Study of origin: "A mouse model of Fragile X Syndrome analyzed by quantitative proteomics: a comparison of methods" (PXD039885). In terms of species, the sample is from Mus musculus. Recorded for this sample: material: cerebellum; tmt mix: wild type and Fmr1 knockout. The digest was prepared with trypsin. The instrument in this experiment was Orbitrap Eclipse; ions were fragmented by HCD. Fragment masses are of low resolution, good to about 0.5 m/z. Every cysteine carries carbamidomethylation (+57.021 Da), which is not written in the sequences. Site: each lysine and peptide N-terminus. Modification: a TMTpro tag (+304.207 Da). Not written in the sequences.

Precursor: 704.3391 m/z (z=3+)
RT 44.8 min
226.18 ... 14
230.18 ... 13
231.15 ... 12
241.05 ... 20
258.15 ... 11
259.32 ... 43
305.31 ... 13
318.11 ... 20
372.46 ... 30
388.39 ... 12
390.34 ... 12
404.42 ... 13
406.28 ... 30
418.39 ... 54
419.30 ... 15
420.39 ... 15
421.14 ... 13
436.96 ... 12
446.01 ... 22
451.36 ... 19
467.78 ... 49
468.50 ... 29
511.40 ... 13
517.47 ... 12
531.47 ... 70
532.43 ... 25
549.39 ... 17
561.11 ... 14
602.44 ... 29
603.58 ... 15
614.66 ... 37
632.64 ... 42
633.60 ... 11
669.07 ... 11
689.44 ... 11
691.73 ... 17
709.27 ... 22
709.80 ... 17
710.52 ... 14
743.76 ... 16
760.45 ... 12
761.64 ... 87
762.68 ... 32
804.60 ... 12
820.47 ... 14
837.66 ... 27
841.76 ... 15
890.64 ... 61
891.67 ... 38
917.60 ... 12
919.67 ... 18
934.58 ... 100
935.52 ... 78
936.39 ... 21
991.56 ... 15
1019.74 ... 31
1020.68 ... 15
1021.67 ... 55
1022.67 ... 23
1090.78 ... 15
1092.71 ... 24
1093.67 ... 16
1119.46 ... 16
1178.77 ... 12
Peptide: ILTEEEASPQCQMDR
Reliability: confident, 99%
Formula: C80[13C]7H144N22[15N]2O32S2 | Calculated mass: 2109.9995 Da | Precursor error: -1.9 ppm | Intensity explained: 54% | Bond coverage: 10 of 14 | Measured neutral mass: 2109.995 Da | Residues the ladder does not order: P9-Q10, Q12-R15
Marked peaks: y3-17 at 404.42 | b1 at 418.39 | b1 M+1 at 419.30 | y7^2 at 467.78 | y8^2 at 511.40 | b2 at 531.47 | b2 M+1 at 532.43 | y4 at 549.39 | b3-18 at 614.66 | b3 at 632.64 | b3 M+1 at 633.60 | y5 at 709.27 | b4 at 761.64 | b4 M+1 at 762.68 | y6-17 at 820.47 | b5 at 890.64 | b5 M+1 at 891.67 | y7 at 934.58 | b6 at 1019.74 | b6 M+1 at 1020.68 | y8 at 1021.67 | y8 M+1 at 1022.67 | b7 at 1090.78 | y9 at 1092.71 | y9 M+1 at 1093.67